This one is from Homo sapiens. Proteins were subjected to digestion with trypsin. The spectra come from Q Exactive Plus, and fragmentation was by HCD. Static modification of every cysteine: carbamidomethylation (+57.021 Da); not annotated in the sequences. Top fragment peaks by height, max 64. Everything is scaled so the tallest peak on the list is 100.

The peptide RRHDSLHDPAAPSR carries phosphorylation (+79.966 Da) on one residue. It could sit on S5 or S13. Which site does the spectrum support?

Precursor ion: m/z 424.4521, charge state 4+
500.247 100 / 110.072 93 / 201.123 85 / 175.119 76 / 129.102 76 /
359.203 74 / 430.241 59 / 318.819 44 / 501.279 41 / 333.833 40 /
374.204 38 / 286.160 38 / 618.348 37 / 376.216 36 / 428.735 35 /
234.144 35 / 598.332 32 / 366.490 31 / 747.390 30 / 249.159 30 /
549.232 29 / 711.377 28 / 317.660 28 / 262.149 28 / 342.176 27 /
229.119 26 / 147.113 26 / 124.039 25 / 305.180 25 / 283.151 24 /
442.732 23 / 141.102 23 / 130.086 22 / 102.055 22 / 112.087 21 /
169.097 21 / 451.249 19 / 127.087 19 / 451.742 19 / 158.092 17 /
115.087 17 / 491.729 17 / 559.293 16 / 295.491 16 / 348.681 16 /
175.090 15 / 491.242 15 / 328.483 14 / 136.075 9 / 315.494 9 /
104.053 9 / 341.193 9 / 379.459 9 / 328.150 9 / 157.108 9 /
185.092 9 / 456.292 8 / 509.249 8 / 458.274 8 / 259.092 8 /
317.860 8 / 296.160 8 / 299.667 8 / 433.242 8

The modification is placed on S5, which gives RRHDS(ph)LHDPAAPSR. The observation of y3 at 359.203, y4 at 430.241 and y5 at 501.279 is consistent with S5 and inconsistent with S13.

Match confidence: very high
Peak labels: 175.119 is y1; 262.149 is y2; 359.203 is y3; 430.241 is y4; 501.279 is y5; 598.332 is y6; 299.667 is y6(2+); 157.108 is b2(2+); 283.151 is b4(2+); 491.729 is b7(2+); 328.150 is b7(3+); 549.232 is b8(2+); 366.490 is b8(3+); 158.092 is y1-NH3; 341.193 is y3-H2O; 342.176 is y3-NH3; 433.242 is b3-NH3; 317.660 is b5-H3PO4(2+); 747.390 is b6-H3PO4; 374.204 is b6-H3PO4(2+); 442.732 is b7-H3PO4(2+); 500.247 is b8-H3PO4(2+); 141.102 is int. PA-CO; 169.097 is int. PA; 185.092 is int. PS; 110.072 is imm. H; 112.087 is imm. R-NH3